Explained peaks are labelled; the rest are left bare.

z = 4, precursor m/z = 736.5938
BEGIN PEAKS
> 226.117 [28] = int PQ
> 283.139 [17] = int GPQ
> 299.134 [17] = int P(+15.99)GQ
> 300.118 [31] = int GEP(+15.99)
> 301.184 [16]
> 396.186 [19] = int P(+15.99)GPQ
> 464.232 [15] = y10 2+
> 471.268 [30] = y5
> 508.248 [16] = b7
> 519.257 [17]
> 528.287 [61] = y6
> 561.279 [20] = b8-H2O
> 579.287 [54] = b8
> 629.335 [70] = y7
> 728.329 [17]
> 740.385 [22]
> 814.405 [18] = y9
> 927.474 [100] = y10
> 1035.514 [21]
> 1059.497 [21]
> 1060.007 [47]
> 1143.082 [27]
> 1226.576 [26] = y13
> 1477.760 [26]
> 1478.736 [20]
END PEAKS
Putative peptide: GPPGAAGAP(+15.99)GPQGFQGPAGEP(+15.99)GEP(+15.99)GQTGPAGAR
Chance of being right: 35%
Next best: anything else - 65%
Neutral mass: 2942.346 Da

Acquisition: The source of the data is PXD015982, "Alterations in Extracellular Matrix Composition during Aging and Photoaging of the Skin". Organism(s): Homo sapiens. Conditions of this sample: material: skin, hip; extract: insoluble ECM fraction (CNBr digest). Digested with trypsin. Spectra were acquired on LTQ Orbitrap Velos.